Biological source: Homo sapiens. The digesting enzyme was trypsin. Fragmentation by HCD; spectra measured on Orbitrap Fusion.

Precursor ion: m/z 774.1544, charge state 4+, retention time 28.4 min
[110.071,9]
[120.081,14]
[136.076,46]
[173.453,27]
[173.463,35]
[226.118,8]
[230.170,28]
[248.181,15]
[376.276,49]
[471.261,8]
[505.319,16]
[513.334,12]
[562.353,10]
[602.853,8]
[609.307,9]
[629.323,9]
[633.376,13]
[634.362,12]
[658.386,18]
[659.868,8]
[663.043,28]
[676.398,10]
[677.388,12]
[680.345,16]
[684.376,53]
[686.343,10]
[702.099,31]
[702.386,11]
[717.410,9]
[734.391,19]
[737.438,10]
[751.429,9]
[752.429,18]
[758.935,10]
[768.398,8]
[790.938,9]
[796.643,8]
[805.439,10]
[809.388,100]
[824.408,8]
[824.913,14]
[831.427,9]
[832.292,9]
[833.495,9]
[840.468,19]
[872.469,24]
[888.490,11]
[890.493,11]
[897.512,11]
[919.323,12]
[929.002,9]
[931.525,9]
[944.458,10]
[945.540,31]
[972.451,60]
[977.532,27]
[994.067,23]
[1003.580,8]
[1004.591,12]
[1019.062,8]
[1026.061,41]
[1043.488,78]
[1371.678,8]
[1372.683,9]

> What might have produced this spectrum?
{"[+229.1629]-YSEAEYAPPIYIAEM[+15.9949]EK[+229.1629]EEK[+229.1629]": 0.99}

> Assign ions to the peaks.
376.276 y1, 505.319 y2, 634.362 y3, 734.391 y8^2, 790.938 y9^2, 872.469 y10^2, 929.002 y11^2, 977.532 y12^2, 1026.061 y13^2, 684.376 y13^3, 609.307 b3, 680.345 b4, 809.388 b5, 972.451 b6, 1043.488 b7, 758.935 y9-CH4SO^2, 840.468 y10-CH4SO^2, 945.540 y12-CH4SO^2, 994.067 y13-CH4SO^2, 944.458 a6, 471.261 int(PPIY), 136.076 imm Y, 230.170 tag ion

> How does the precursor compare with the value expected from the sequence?
The calculated value is m/z 774.1541, and the resulting error is +0.4 ppm.

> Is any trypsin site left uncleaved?
Yes, 1; the enzyme did not cut after K17.

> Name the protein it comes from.
Nuclear pore membrane glycoprotein 210-like (NUP210L, Q5VU65), residues 193 to 212.